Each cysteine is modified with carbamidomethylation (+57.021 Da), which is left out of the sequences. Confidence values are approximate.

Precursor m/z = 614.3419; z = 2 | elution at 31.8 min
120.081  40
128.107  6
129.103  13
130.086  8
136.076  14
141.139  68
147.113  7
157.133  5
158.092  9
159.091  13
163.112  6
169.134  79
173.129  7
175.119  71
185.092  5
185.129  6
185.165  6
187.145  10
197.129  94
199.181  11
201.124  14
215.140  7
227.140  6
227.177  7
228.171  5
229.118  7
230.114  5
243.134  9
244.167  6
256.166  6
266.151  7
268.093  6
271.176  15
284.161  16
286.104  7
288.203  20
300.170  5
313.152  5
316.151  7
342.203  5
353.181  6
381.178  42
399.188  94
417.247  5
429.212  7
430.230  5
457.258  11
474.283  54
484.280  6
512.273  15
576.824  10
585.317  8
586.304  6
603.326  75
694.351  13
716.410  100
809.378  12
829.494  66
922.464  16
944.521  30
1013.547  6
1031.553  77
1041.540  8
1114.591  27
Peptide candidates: {"LSQ(-nh3)SLLELWR": 0.65, "LSQ(-nh3)SLLEWLR": 0.10, "other": 0.25}
Measured neutral mass: 1226.669 Da
Annotated peaks for the leading candidate: [(158.092, "y1-NH3"), (159.091, "W immonium"), (173.129, "a2"), (175.119, "y1"), (199.181, "int LL-CO"), (201.124, "b2"), (215.140, "int LE-CO"), (227.177, "int LL"), (243.134, "int LE"), (268.093, "int SQ(-nh3)S-H2O"), (284.161, "a3"), (286.104, "int SQ(-nh3)S"), (300.170, "int LW"), (381.178, "b4-H2O"), (399.188, "b4"), (429.212, "int ELW"), (457.258, "y3-NH3"), (474.283, "y3"), (484.280, "a5"), (512.273, "b5"), (585.317, "y4-H2O"), (586.304, "y4-NH3"), (603.326, "y4"), (716.410, "y5"), (829.494, "y6"), (1114.591, "y9")]

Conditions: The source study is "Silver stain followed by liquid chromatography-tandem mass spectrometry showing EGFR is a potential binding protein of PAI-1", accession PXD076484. Sample species: Homo sapiens. Experimental condition: strain: Panc-1; material: pancreatic ductal adenocarcinoma cells; treatment: pull-down with bait Flag-PAI-1; extract: anti-Flag immunoprecipitate. Digestion of the proteins employed trypsin. Fragmentation was carried out by HCD, with Q Exactive Plus as the instrument.